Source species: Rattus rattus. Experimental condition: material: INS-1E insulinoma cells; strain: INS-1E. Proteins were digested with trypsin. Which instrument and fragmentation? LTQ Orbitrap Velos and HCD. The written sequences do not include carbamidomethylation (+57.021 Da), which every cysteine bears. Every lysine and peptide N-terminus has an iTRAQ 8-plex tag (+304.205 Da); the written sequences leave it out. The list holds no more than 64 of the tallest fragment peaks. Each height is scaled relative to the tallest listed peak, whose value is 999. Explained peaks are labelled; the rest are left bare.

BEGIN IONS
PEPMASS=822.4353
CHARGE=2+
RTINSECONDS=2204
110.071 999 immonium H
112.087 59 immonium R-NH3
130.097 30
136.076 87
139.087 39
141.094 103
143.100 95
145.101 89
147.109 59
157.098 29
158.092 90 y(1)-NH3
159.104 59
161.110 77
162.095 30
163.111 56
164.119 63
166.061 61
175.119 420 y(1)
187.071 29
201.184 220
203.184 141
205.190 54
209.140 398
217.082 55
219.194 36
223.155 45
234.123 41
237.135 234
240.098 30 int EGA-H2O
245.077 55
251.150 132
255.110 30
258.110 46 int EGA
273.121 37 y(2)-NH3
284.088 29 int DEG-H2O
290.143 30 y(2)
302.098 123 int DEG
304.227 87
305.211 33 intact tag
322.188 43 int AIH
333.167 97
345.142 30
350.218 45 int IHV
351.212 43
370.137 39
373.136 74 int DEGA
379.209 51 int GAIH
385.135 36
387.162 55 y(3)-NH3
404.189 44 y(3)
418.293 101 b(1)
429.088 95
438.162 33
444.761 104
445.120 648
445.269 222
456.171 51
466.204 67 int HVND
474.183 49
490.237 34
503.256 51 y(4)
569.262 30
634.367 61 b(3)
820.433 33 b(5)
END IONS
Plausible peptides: {"LTDEGAIHVNDR": "99%"}
Calculated mass: 1642.8582 Da
Matched intensity: 39%
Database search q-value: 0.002
Protein: SEC24 homolog B, COPII coat complex component (Sec24b, A0ABK0LR69)
Location: 1143-1154
Observed mass: 1642.856 Da
Order taken from the database: T2-D3, E4-G5, A6-H8